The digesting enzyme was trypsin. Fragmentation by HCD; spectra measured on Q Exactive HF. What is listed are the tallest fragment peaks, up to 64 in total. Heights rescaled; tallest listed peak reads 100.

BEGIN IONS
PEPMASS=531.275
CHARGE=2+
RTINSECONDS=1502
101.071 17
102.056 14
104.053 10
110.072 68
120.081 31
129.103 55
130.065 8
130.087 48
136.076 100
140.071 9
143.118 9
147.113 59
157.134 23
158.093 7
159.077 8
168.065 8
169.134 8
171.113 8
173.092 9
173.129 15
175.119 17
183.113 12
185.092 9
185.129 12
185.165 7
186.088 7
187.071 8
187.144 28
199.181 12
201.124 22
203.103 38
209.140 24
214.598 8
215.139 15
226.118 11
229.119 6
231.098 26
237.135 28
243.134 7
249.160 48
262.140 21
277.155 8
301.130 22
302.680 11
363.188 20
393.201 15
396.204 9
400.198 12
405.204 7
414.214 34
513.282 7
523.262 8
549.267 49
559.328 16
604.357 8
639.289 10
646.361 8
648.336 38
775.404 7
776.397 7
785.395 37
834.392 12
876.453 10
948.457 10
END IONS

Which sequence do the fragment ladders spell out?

The precursor m/z of 531.275 at charge 2+ translates to a neutral mass of 1060.535 Da.

Series: y; read from: C-terminus; start: water plus a proton (19.018):
y1 147.113: +128.095 = K
y2 262.140: +115.027 = D
y3 363.188: +101.048 = T
y4 549.267: +186.079 = W
y5 648.336: +99.069 = V
y6 785.395: +137.059 = H
y7 948.457: +163.062 = Y
Whole peptide (MH+) minus the last y ion: 113.09 = L/I

b series, read from the N-terminus, starting from a proton (1.007):
b2 277.155: +276.148 = tentatively L/I + Y, order unknown
b3 414.214: +137.059 = H
b4 513.282: +99.068 = V

The matching sequence is IYHVWTDK, which has a calculated mass of 1060.534 Da. These steps cannot tell L from I.

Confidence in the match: near certain, 99%
Ion assignments:
| m/z | ion |
|---|---|
| 110.07 | H immonium |
| 129.10 | y1-H2O |
| 130.09 | y1-NH3 |
| 136.08 | Y immonium |
| 147.11 | y1 |
| 209.14 | HV-CO internal |
| 237.14 | HV internal |
| 249.16 | a2 |
| 262.14 | y2 |
| 277.16 | b2 |
| 301.13 | YH internal |
| 363.19 | y3 |
| 393.20 | y6²⁺ |
| 396.20 | b3-H2O |
| 400.20 | YHV internal |
| 414.21 | b3 |
| 513.28 | b4 |
| 549.27 | y4 |
| 648.34 | y5 |
| 785.40 | y6 |
| 948.46 | y7 |